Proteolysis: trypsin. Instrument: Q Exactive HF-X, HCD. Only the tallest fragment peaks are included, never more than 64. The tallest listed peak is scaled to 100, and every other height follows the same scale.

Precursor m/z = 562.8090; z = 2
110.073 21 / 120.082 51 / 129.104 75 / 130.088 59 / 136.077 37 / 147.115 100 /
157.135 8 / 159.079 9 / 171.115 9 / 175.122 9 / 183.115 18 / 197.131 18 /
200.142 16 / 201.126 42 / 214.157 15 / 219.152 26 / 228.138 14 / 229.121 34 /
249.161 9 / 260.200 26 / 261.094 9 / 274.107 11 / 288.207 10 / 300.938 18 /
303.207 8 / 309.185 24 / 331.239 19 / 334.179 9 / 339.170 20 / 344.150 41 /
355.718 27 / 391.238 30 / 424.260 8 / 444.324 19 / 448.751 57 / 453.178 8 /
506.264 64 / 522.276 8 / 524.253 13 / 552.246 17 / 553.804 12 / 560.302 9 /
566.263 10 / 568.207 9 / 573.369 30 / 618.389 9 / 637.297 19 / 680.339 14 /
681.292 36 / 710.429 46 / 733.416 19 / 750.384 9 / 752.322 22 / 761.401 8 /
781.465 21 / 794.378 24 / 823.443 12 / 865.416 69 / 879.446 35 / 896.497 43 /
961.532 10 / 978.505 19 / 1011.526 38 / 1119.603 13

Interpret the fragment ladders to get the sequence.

Precursor m/z = 562.8090, charge = 2+, neutral mass = 1123.603 Da.

y ladder from the C-terminus, baseline water + proton = 19.018:
y1 147.115: +128.097 = K
y2 260.200: +113.085 = L/I
y3 331.239: +71.039 = A
y4 444.324: +113.085 = L/I
y5 573.369: +129.045 = E
y6 710.429: +137.060 = H
y7 781.465: +71.036 = A
y8 896.497: +115.032 = D
y9 1011.526: +115.029 = D
Difference between MH+ and the last y ion: 113.08 = L/I

b ladder, starting at 1.007 for a proton, read from the N-terminus:
b2 229.121: +228.114 = possibly D + L/I, or E + V
b3 344.150: +115.029 = D
b5 552.246: +208.096 = possibly A + H
b6 681.292: +129.046 = E
b7 794.378: +113.086 = L/I
b8 865.416: +71.038 = A
b9 978.505: +113.089 = L/I
From the last b ion to the whole peptide (MH+ - H2O): 128.10 = K

Calculated mass 1123.587 Da; matched peptide LDDAHELALK. These steps cannot tell L from I.

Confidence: very high, 99%
Interpreted peaks:
147.12 → y1 +K
260.20 → y2 +L
331.24 → y3 +A
444.32 → y4 +L
573.37 → y5 +E
710.43 → y6 +H
355.72 → y6²⁺
781.47 → y7 +A
391.24 → y7²⁺
896.50 → y8 +D
448.75 → y8²⁺
1011.53 → y9 +D
506.26 → y9²⁺
229.12 → b2 +LD
344.15 → b3 +D
552.25 → b5 +AH
681.29 → b6 +E
794.38 → b7 +L
865.42 → b8 +A
978.51 → b9 +L
129.10 → y1-H2O
130.09 → y1-NH3
201.13 → a2
524.25 → a5
553.80 → parent-H2O²⁺
453.18 → int. DAHE
110.07 → imm(H)